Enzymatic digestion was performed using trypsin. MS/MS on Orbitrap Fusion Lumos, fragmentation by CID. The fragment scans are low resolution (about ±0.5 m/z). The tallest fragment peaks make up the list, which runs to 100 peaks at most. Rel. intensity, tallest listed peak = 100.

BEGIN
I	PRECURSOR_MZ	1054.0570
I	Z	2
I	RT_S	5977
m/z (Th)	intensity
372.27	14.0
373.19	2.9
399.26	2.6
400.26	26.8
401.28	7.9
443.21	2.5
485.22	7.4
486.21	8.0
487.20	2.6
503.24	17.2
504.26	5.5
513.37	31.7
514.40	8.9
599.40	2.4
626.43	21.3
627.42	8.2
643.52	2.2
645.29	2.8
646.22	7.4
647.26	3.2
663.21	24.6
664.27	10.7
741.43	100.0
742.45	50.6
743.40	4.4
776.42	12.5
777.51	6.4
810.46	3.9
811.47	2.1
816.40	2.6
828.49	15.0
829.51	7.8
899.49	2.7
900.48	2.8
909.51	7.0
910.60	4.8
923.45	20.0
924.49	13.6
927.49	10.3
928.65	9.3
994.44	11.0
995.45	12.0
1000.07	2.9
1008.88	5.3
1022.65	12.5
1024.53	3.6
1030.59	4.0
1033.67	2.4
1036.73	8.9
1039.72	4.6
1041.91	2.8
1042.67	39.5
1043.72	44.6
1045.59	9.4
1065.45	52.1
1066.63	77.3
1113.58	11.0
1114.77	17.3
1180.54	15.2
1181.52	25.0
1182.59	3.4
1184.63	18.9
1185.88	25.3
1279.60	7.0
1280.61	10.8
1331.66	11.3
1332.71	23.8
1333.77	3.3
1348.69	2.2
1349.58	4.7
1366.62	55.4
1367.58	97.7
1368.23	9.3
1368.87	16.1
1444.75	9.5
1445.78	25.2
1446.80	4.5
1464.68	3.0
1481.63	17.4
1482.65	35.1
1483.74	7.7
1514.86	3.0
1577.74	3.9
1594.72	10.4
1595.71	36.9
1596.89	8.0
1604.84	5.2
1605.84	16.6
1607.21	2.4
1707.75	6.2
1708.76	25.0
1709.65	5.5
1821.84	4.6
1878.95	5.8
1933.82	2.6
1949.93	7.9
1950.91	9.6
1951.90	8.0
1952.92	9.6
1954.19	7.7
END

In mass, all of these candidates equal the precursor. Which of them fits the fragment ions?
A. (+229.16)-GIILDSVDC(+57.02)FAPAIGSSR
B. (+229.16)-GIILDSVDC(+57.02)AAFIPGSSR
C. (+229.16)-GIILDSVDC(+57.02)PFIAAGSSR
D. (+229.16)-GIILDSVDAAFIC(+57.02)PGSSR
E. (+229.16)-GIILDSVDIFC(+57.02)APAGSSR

D, peptide (+229.16)-GIILDSVDAAFIC(+57.02)PGSSR.

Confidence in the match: near certain
Peak labels: a2 at 372.27; b2 at 400.26; b2 M+1 at 401.28; y5-NH3 at 486.21; y5-NH3 M+1 at 487.20; y5 at 503.24; y5 M+1 at 504.26; b3 at 513.37; b3 M+1 at 514.40; b4 at 626.43; b4 M+1 at 627.42; y6-H2O at 645.29; y6-NH3 at 646.22; y6-NH3 M+1 at 647.26; y6 at 663.21; y6 M+1 at 664.27; b5 at 741.43; b5 M+1 at 742.45; y7 at 776.42; y7 M+1 at 777.51; b6-H2O at 810.46; b6 at 828.49; b6 M+1 at 829.51; a7 at 899.49; b7-H2O at 909.51; b7-H2O M+1 at 910.60; y8 at 923.45; y8 M+1 at 924.49; b7 at 927.49; y9 at 994.44; b8-H2O at 1024.53; b8 at 1042.67; y10 at 1065.45; b9 at 1113.58; y11 at 1180.54; b10 at 1184.63; y12 at 1279.60; b11 at 1331.66; y13-H2O at 1348.69; y13-NH3 at 1349.58; y13 at 1366.62; b12 at 1444.75; y14-NH3 at 1464.68; y14 at 1481.63; y15-NH3 at 1577.74; y15 at 1594.72; b13 at 1604.84; y16 at 1707.75